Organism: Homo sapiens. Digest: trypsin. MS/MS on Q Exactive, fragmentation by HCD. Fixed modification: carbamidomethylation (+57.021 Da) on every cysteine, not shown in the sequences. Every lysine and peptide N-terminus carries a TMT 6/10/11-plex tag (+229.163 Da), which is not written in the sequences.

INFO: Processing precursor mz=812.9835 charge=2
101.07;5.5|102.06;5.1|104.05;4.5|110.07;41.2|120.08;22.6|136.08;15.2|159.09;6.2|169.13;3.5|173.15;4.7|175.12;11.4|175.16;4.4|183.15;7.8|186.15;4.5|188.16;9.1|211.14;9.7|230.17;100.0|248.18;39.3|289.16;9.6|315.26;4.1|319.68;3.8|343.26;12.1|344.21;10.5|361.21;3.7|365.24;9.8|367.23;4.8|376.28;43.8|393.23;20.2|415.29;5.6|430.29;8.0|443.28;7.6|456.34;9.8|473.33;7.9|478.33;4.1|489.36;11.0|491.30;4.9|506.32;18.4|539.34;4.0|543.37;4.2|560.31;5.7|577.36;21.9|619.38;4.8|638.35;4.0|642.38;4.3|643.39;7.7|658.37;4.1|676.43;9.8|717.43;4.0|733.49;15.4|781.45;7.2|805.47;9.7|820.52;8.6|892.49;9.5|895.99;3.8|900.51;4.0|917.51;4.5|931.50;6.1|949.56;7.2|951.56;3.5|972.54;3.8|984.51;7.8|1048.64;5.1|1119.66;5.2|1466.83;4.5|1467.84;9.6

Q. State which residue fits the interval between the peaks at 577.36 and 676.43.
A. Gap: 99.07 | Match: valine (V) | Residue mass: 99.07

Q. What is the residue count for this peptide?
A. Residue count: 10.

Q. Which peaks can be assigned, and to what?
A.
230.17 → intact tag
376.28 → y1
120.08 → imm F
577.36 → b3
393.23 → b1
506.32 → b2
136.08 → imm Y
489.36 → y2
365.24 → a1
676.43 → b4
805.47 → b5
892.49 → b6
820.52 → y5
949.56 → y6
1119.66 → y8
102.06 → imm E
1048.64 → y7

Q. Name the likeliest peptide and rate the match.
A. {"YLAVESPFLK": "fairly confident, 90%"}